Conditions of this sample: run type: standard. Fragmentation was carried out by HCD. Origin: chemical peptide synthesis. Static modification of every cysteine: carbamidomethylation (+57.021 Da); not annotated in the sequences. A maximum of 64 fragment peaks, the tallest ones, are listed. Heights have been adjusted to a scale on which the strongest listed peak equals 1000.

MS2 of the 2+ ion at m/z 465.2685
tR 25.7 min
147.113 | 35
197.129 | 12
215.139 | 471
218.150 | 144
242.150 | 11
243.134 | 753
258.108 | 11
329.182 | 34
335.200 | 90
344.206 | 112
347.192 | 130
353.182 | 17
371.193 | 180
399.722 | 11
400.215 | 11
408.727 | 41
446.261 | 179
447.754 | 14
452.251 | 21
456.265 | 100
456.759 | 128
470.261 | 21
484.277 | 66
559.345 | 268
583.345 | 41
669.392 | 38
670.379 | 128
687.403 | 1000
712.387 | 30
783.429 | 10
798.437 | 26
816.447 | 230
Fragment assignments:
- 147.113: y1
- 215.139: a2
- 218.150: y2
- 242.150: internal-QL
- 243.134: b2
- 258.108: internal-EQ
- 329.182: y3-H2O
- 335.200: y6-H2O 2+
- 344.206: y6 2+
- 347.192: y3
- 353.182: b3-H2O
- 371.193: b3
- 399.722: y7-H2O 2+
- 400.215: y7-NH3 2+
- 408.727: y7 2+
- 446.261: y4
- 456.265: prec-H2O 2+
- 456.759: prec-NH3 2+
- 470.261: internal-EQLV
- 484.277: b4
- 559.345: y5
- 583.345: b5
- 669.392: y6-H2O
- 670.379: y6-NH3
- 687.403: y6
- 712.387: b6
- 783.429: b7
- 798.437: y7-H2O
- 816.447: y7
Ranking:
- LEQLVEAK (very high)
Modifications: none
Chemical formula: C41H72N10O14
Share of listed intensity explained: 99%
Bonds covered: 7 of 7
Residues the ladder does not order: none